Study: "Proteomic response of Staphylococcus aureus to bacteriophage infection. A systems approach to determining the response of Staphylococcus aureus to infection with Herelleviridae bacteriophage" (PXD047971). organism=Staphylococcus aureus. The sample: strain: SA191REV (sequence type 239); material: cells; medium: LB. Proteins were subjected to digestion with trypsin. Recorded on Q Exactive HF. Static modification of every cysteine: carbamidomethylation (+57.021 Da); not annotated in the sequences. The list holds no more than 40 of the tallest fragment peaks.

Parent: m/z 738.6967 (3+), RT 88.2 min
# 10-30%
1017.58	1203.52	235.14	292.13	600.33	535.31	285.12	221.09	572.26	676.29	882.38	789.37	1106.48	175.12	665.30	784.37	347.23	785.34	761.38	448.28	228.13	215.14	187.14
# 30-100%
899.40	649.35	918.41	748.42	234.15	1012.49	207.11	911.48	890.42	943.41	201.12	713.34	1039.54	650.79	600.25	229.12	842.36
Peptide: SFNNHLADLYGAYVNSTISK, probability 99%
Modifications: none | Chemical formula: C99H148N26O32 | Calculated monoisotopic mass: 2213.0753 Da | Bond coverage: 13 of 19 | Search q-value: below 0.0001 | Neutral mass: 2213.068 Da | Stretches of unproven order: S1-H5, G11-A12, S19-K20
Interpreted peaks:
234.15: y2
347.23: y3
448.28: y4
535.31: y5
649.35: y6
748.42: y7
911.48: y8
1039.54: y10
600.25: b5
713.34: b6
784.37: b7
899.40: b8
1012.49: b9
882.38: b8-NH3
207.11: a2
572.26: a5
187.14: int(TI-CO)
201.12: int(IS)
215.14: int(TI)
221.09: int(YG)
229.12: int(DL)
292.13: int(YGA)